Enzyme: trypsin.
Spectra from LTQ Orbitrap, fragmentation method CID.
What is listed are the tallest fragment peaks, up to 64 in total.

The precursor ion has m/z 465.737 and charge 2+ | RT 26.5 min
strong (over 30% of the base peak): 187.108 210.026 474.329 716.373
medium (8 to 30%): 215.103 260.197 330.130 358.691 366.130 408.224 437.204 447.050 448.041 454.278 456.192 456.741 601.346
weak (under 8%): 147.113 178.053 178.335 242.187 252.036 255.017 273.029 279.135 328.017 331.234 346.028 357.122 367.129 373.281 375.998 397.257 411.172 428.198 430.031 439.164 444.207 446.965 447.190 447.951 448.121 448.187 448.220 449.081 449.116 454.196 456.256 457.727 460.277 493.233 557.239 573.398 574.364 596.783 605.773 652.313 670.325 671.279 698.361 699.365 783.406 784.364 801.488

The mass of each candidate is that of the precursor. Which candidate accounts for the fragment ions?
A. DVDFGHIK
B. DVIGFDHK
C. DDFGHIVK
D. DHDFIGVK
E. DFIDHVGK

Choice A (DVDFGHIK).

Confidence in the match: 0.99
Fragment ions: [(147.113, "y1"), (187.108, "a2"), (215.103, "b2"), (242.187, "y2-18"), (260.197, "y2"), (330.130, "b3"), (358.691, "y6^2"), (397.257, "y3"), (408.224, "y7^2"), (454.278, "y4"), (601.346, "y5"), (671.279, "b6"), (698.361, "y6-18"), (716.373, "y6"), (784.364, "b7")]